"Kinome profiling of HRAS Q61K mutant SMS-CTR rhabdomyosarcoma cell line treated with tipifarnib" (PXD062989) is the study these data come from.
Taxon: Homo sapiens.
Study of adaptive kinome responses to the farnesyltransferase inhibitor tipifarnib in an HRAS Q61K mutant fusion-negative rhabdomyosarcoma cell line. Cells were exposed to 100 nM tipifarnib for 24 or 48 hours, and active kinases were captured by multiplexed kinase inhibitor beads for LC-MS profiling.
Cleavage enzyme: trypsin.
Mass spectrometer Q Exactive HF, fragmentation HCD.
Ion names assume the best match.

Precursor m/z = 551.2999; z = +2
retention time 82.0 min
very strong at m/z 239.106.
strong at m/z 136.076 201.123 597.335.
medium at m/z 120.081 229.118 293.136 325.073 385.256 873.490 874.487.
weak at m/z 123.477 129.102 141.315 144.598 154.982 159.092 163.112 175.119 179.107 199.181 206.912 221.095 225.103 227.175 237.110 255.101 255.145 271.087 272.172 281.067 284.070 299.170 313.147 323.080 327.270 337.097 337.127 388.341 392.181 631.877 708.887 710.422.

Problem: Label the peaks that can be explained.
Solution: 136.076 is Imm-Y; 175.119 is y1+; 201.123 is a2+; 229.118 is b2+; 255.145 is y2-NH3+; 272.172 is y2+; 299.170 is y5++; 385.256 is y3+; 392.181 is b3+; 597.335 is y5+; 710.422 is y6+; 873.490 is y7+

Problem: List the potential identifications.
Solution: DIYIPDLPR [99%]

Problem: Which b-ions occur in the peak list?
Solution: b2 and b3.